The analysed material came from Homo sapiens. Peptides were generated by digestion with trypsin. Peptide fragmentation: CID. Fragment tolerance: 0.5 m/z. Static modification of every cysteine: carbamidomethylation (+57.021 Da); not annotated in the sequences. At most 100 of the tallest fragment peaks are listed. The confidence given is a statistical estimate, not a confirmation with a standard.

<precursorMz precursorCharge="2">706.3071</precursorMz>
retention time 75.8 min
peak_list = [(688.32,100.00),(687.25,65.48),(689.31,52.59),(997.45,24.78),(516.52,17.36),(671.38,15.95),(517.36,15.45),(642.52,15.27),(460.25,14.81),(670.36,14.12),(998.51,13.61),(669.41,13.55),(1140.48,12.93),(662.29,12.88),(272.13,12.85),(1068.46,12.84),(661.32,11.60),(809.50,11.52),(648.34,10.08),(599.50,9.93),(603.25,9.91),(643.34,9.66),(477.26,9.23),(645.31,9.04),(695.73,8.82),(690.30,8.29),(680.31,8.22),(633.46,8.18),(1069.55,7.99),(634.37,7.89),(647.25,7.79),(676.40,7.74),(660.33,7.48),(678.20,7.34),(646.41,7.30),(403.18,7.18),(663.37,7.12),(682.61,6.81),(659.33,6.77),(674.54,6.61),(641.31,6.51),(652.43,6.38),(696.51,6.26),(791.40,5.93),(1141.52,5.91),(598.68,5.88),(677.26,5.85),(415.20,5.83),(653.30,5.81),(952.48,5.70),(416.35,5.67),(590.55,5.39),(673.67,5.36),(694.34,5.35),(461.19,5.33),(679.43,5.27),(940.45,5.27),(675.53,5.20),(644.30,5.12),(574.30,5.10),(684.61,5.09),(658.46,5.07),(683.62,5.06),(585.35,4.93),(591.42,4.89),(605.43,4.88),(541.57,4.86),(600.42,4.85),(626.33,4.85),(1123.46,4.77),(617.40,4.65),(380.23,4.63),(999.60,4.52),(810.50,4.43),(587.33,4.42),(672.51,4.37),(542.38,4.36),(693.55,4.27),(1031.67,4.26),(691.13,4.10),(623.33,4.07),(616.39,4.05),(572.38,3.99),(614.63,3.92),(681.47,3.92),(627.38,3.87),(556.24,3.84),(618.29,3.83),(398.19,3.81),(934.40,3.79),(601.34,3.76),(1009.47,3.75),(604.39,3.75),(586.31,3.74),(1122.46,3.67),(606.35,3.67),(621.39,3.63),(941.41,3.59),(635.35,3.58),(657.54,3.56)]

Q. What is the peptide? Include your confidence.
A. GASQAGMT[+27.9949]GYGMPR (0.90)

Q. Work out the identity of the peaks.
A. 997.45 (y9) | 642.52 (y12(2+)) | 460.25 (y4) | 998.51 (y9+i) | 1140.48 (b12) | 662.29 (y6-H2O) | 272.13 (y2) | 1068.46 (y10) | 809.50 (y7) | 603.25 (b7) | 680.31 (y6) | 633.46 (y12-H2O(2+)) | 1069.55 (y10+i) | 403.18 (y3) | 791.40 (y7-H2O) | 1141.52 (b12+i) | 415.20 (b5) | 952.48 (b10) | 461.19 (y4+i) | 940.45 (y8) | 585.35 (b7-H2O) | 1123.46 (b12-NH3) | 810.50 (y7+i) | 623.33 (y5) | 681.47 (y6+i) | 398.19 (b5-NH3) | 934.40 (b10-H2O) | 1009.47 (b11) | 604.39 (b7+i) | 1122.46 (b12-H2O) | 941.41 (y8+i)

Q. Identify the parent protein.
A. Transgelin-2 (TAGLN2, P37802), residues 183 to 196; number of other genes with the same peptide: 1.

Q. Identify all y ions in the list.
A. y2, y3, y4, y5, y6, y7, y8, y9, y10 and y12.

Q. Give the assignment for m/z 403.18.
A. The ion at m/z 403.18 is y3, corresponding to the last 3 residues (MPR), charge 1+.

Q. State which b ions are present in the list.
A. b5, b7, b10, b11 and b12.